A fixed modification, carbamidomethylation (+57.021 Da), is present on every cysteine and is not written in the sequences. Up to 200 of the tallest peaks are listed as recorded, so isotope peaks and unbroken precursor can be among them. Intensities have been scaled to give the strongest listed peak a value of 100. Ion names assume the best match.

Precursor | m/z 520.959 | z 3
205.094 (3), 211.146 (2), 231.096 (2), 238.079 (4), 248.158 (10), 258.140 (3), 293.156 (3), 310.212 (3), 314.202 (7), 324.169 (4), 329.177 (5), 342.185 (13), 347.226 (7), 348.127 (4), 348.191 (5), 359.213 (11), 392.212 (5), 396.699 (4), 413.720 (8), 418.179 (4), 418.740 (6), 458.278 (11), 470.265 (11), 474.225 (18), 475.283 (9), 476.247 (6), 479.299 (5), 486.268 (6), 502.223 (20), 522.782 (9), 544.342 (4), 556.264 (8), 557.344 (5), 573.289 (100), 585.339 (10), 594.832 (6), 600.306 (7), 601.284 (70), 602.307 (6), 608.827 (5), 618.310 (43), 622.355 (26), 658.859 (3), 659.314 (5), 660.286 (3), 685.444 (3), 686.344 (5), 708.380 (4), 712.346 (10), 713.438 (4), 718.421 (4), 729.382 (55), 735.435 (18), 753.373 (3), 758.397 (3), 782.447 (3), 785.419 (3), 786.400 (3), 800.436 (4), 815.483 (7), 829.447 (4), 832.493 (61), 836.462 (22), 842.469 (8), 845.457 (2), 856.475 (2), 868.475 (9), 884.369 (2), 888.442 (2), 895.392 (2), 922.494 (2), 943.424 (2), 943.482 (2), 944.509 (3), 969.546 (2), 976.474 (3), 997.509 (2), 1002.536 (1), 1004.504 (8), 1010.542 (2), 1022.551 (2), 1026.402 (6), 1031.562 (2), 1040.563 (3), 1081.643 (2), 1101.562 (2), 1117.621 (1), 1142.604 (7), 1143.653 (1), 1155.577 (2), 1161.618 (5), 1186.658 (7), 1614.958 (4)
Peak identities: 248.158 = y2 +TK | 347.226 = y3 +V | 475.283 = y5 +GA | 622.355 = y6 +F | 735.435 = y7 +L | 832.493 = y8 +P | 342.185 = b3 +RGQ | 502.223 = b4 +C | 601.284 = b5 +V | 729.382 = b6 +K | 413.720 = b7^2 +P | 470.265 = b8^2 +L | 718.421 = y7-17 | 359.213 = y7-18^2 | 712.346 = b6-17 | 922.494 = b8-17 | 474.225 = a4 | 573.289 = a5 | 486.268 = int(PLFGA) | 585.339 = int(PLFGAV)
Peptide matches:
1. RGQCVKPLFGAVTK - very high, 99%
Modified residues: only the fixed ones
Monoisotopic mass: 1559.8606 Da
Bond coverage: 9 of 13
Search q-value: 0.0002
Source protein: Fibrillin-1 (Fbn1, Q61554)
Observed mass: 1559.855 Da

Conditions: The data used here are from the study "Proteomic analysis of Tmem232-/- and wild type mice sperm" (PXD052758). The biological material was derived from Mus musculus. Conditions of this sample: material: sperm from caudal epididymis; time: 8 weeks old; multiplexed genotypes: Tmem232 knockout and wild type. The proteins were cleaved with trypsin. Instrument: timsTOF Pro. These are deconvoluted peaks, so an ion of higher charge, the precursor included, can appear at its 1+ m/z.